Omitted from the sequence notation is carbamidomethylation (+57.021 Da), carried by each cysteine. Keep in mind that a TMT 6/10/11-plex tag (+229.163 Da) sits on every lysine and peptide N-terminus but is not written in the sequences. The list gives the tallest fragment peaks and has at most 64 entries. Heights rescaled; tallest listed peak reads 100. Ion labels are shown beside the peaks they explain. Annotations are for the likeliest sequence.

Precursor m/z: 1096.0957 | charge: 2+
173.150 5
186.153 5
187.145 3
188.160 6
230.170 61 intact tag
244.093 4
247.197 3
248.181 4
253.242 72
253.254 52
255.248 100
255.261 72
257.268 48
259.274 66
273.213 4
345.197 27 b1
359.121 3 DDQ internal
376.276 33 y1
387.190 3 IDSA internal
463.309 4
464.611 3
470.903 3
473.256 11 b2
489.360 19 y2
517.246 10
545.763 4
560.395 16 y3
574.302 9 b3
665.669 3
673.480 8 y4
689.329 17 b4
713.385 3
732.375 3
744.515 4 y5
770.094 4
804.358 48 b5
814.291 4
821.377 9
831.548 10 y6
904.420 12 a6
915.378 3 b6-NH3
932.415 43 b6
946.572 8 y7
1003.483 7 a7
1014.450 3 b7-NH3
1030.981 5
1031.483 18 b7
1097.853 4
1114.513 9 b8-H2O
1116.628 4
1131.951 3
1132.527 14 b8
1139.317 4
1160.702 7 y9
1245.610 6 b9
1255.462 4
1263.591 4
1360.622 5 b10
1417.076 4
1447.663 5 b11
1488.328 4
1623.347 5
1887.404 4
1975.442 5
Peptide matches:
1. DQTDDQVTIDSALAIK [99%]
Modifications: only the fixed ones; Error: -0.8 ppm; Explained intensity: 43%; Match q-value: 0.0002; Residues the ladder does not order: none

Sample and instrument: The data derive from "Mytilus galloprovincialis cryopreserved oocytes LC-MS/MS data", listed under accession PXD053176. The sample was taken from Mytilus galloprovincialis. Recorded for this sample: material: oocytes; multiplexed conditions: seawater control, DMSO 1.5 M, ethylene glycol 1.5 M, each cryoprotectant with flash freezing or monitored slow freezing; fraction: 3. Enzyme: trypsin. MS instrument: LTQ Orbitrap Elite.